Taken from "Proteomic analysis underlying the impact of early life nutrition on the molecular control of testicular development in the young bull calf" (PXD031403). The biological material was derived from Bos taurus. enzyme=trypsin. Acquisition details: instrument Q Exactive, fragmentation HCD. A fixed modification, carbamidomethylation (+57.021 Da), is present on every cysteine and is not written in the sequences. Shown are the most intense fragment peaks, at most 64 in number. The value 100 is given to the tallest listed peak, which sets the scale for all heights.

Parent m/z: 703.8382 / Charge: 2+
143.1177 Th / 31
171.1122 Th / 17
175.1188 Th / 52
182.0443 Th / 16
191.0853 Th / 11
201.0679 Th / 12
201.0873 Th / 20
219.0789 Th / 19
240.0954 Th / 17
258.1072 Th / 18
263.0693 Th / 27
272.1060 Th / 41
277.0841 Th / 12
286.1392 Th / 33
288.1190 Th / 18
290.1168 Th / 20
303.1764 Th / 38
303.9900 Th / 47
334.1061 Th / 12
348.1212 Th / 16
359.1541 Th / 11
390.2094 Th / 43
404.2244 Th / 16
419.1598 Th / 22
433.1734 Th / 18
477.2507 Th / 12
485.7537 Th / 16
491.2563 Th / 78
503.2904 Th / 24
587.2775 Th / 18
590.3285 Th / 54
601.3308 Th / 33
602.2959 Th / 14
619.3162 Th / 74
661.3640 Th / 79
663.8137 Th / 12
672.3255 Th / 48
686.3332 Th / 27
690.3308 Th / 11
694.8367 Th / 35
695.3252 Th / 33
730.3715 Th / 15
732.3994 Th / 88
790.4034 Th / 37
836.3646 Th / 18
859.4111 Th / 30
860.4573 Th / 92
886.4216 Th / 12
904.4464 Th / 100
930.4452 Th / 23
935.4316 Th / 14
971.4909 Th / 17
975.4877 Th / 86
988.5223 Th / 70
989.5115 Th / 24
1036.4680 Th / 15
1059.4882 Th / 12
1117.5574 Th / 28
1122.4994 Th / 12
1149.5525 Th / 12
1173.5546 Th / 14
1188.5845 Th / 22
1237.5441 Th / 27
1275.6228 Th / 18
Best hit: MSAEQQLQSTQR
Probability correct: 0.99
PTMs: none
Error: -0.1 ppm
Intensity explained: 45%
Order taken from the database: none
Identified fragments:
y7 860.4573
y6 732.3994
y4 491.2563
y5 619.3162
y8 988.5223
y1 175.1188
b3-H2O 272.1060
y2 303.1764
p-H2O++ 694.8367
p-NH3++ 695.3252
y9 1117.5574
b4 419.1598
y10 1188.5845
b3 290.1168
internal AE 201.0873
b2 219.0789
internal EQ 258.1072
y11 1275.6228
internal SAE 288.1190
y8-NH3 971.4909
internal EQ-H2O 240.0954
y3 404.2244
y8-H2O++ 485.7537
b2-H2O 201.0679
a2 191.0853
Apparently also in the isolation window: AVDM[Oxidation]ANEASLSGAR (2+, m/z 704.33): b2 171.1122, b3 286.1392, y4 390.2094, b4 433.1734, y5 503.2904, y6 590.3285, y7 661.3640, y8 790.4034, y9 904.4464, y10 975.4877, y12 1237.5441